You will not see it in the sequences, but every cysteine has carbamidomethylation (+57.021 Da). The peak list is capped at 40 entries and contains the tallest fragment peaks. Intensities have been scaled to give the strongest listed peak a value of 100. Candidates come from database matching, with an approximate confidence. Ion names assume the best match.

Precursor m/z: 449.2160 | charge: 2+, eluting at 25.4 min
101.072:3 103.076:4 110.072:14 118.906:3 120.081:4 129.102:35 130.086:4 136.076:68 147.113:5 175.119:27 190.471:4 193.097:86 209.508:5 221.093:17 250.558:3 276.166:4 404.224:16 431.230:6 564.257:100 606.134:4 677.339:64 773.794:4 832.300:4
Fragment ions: 175.119: y1, 276.166: y2, 404.224: y3, 564.257: y4, 677.339: y5, 221.093: b2, 193.097: a2, 101.072: imm Q, 136.076: imm Y
ID: GYICQTR [99%]
PTMs: only the fixed ones
Chemical formula: C37H60N12O12S
Calculated mass: 896.4174 Da
Backbone bonds with an ion: 5 of 6
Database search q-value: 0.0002
Protein match: Macrophage mannose receptor 1 (MRC1, P22897)
Location: 1076-1082
Organism: Homo sapiens
Measured neutral mass: 896.417 Da
Residues the ladder does not order: G1-Y2

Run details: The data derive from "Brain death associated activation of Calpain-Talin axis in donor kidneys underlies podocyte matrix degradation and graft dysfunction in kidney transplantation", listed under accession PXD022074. The material is from Homo sapiens. Recorded for this sample: run type: fraction series; material: kidney cortex biopsy, pooled; fraction: gel slice 05. The peptides result from digestion with trypsin. Instrument of acquisition: Q Exactive HF.